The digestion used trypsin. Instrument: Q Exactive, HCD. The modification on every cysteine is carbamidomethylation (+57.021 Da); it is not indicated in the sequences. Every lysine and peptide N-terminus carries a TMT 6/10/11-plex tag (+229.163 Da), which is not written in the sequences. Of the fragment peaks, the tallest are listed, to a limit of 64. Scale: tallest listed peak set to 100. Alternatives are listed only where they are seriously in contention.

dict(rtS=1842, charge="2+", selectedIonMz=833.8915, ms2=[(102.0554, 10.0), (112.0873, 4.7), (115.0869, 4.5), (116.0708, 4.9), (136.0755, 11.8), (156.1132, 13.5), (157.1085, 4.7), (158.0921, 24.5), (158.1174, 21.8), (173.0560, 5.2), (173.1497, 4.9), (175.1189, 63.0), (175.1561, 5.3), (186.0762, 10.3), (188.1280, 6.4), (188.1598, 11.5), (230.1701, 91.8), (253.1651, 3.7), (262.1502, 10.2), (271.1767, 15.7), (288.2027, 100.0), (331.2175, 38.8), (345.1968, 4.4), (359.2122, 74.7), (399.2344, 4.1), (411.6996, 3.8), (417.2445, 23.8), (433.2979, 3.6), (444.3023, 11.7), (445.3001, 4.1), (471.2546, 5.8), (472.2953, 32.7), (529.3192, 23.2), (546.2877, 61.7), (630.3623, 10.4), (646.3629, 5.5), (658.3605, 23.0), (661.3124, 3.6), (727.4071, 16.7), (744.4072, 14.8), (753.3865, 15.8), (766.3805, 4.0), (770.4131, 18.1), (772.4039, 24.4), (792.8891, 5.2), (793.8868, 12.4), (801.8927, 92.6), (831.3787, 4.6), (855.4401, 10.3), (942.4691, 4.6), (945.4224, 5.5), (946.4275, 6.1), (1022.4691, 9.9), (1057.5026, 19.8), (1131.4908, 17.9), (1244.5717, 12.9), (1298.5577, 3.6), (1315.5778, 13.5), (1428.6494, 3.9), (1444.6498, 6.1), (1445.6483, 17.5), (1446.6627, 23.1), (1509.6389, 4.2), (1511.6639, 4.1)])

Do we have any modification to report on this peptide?
Yes, it carries oxidation on M6.

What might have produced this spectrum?
ELGENM(+15.99)SDEELR (confidence 0.99)

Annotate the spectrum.
102.06 = imm(E), 112.09 = imm(R-NH3), 157.11 = y1-H2O+, 158.09 = y1-NH3+, 175.12 = y1+, 230.17 = whole tag, 271.18 = y2-NH3+, 288.20 = y2+, 331.22 = a1+, 359.21 = b1+, 399.23 = y3-H2O+, 417.24 = y3+, 444.30 = a2+, 472.30 = b2+, 529.32 = b3+, 546.29 = y4+, 630.36 = a4+, 658.36 = b4+, 661.31 = y5+, 744.41 = a5+, 772.40 = b5+, 801.89 = precursor-CH4SO++, 831.38 = y7-CH4SO+, 855.44 = b6-CH4SO+, 942.47 = b7-CH4SO+, 945.42 = y8-CH4SO+, 946.43 = y8-CH4SO+ isotope, 1057.50 = b8-CH4SO+, 1131.49 = y10-CH4SO+, 1244.57 = y11-CH4SO+, 1315.58 = b10-CH4SO+

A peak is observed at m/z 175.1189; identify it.
The signal at m/z 175.1189 corresponds to y1+, namely the last residue (R), charge 1+.

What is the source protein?
Centrin-3 (Cetn3, O35648), residues 129 to 140.

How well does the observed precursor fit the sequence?
We calculate m/z 833.8932, so the error is -2.1 ppm.